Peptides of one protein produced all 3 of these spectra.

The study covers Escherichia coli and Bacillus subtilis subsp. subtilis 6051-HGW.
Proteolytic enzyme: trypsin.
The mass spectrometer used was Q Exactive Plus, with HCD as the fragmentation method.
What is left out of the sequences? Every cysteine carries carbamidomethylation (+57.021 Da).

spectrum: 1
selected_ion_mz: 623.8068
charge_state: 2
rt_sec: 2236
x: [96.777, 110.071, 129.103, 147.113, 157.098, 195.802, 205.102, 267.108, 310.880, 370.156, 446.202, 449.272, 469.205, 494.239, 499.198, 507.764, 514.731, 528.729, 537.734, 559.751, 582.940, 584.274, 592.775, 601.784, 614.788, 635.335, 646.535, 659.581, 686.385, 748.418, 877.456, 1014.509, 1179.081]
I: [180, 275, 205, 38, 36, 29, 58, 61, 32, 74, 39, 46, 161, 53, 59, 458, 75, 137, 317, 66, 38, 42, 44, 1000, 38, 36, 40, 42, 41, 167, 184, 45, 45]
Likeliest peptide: TMHEIADSSKK (firm, 99%)
Assigned peaks:
147.113  y1+ +K
449.272  y4+ +SSK
635.335  y6+ +AD
748.418  y7+ +I
877.456  y8+ +E
1014.509  y9+ +H
507.764  y9++
370.156  b3+ +TMH
499.198  b4+ +E
129.103  y1-H2O+
205.102  a2+
110.071  Imm-H

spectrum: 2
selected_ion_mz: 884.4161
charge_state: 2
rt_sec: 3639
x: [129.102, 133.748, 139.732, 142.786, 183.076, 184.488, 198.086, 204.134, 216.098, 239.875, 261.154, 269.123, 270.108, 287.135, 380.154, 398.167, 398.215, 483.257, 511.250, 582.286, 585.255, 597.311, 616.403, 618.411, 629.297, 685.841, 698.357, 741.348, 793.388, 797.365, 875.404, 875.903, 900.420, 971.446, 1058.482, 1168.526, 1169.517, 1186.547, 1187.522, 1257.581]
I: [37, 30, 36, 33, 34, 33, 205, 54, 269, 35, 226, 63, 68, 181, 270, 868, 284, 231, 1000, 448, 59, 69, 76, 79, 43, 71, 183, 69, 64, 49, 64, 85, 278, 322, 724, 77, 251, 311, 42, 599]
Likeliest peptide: [Gln->pyro-Glu]-QASQLAQSASDTAQHGGK (firm, 99%)
Assigned peaks:
204.134  y2+ +GK
261.154  y3+ +G
398.215  y4+ +H
597.311  y6+ +AQ
698.357  y7+ +T
900.420  y9+ +SD
971.446  y10+ +A
1058.482  y11+ +S
1186.547  y12+ +Q
1257.581  y13+ +A
629.297  y13++
685.841  y14++ +L
793.388  y16++ +SQ
183.076  b2+ +[Gln->pyro-Glu]-QA
270.108  b3+ +S
398.167  b4+ +Q
511.250  b5+ +L
582.286  b6+ +A
797.365  b8+ +QS
129.102  y1-H2O+
1168.526  y12-H2O+
1169.517  y12-NH3+
585.255  y12-NH3++
741.348  y15-NH3++
380.154  b4-H2O+
483.257  a5+
875.404  prec-H2O++
875.903  prec-NH3++
198.086  SQ-H2O internal
216.098  SQ internal
269.123  ASQ-H2O internal
287.135  ASQ internal

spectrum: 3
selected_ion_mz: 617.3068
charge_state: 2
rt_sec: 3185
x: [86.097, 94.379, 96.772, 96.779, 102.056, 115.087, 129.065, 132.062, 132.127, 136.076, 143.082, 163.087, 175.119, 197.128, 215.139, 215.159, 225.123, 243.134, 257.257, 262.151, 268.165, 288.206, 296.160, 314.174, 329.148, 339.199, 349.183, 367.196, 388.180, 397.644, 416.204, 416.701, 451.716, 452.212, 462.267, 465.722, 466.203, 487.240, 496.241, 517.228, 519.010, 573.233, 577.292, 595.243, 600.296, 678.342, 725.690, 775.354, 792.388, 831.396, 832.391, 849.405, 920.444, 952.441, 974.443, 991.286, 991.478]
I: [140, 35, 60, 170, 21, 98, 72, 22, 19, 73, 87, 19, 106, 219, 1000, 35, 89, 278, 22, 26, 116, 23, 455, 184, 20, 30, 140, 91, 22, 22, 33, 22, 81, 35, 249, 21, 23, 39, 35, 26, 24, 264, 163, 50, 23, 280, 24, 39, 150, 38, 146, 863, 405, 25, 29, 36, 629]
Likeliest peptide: EIAAGNTDLSSR (firm, 99%)
Assigned peaks:
175.119  y1+ +R
262.151  y2+ +S
349.183  y3+ +S
462.267  y4+ +L
577.292  y5+ +D
678.342  y6+ +T
792.388  y7+ +N
849.405  y8+ +G
920.444  y9+ +A
991.478  y10+ +A
496.241  y10++
243.134  b2+ +EI
314.174  b3+ +A
775.354  y7-NH3+
388.180  y7-NH3++
831.396  y8-H2O+
416.204  y8-H2O++
451.716  y9-H2O++
452.212  y9-NH3++
487.240  y10-H2O++
225.123  b2-H2O+
296.160  b3-H2O+
367.196  b4-H2O+
102.056  a1+
215.139  a2+
115.087  AA-CO internal
129.065  AG internal
143.082  AA internal
86.097  Imm-L/I

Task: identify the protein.
Methyl-accepting chemotaxis protein II (tar, P07017, Escherichia coli).

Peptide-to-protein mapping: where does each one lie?
EIAAGNTDLSSR (281-292), QASQLAQSASDTAQHGGK (323-340), TMHEIADSSKK (348-358).

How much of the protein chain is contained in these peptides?
covered=41; length=553 residues; coverage=7%